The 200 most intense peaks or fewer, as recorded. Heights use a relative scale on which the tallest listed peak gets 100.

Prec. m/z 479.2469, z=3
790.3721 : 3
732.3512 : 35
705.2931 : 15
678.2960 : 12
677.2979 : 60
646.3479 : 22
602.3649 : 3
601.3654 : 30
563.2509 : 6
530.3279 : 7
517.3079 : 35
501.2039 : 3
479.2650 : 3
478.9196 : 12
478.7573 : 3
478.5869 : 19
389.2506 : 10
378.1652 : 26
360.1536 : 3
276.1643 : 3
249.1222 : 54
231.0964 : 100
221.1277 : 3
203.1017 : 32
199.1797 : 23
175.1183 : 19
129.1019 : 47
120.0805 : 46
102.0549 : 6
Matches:
* NRYENIEQLTR - firm
Modified residues: none; Monoisotopic mass: 1434.7215 Da; Precursor mass error: -1.9 ppm; Explained intensity: 28%; Source protein: 7-carboxy-7-deazaguanine synthase (queE, Q88NI4); Precursor neutral mass: 1434.719 Da; Residues whose order the peaks leave open: N1-E4
Peak assignments: 175.1183 y1, 276.1643 y2, 389.2506 y3, 517.3079 y4, 646.3479 y5, 563.2509 b4, 677.2979 b5, 790.3721 b6, 102.0549 immonium E, 678.2960 b5 M+1
Probable second peptide in the scan: NRDDGFKAELLR, charge 3, m/z 478.59; its peaks: 501.2039 b4, 530.3279 y4, 601.3654 y5, 705.2931 b6

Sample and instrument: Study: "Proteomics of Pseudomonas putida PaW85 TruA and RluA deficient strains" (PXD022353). Organism(s): Pseudomonas putida KT2440. The sample: strain: PaW85 (KT2440 isogenic); material: whole cells; genotype: truA deletion; medium: M9 glucose + casamino acids; time: mid-log phase. enzyme=trypsin. The mass spectrometer was LTQ Orbitrap XL.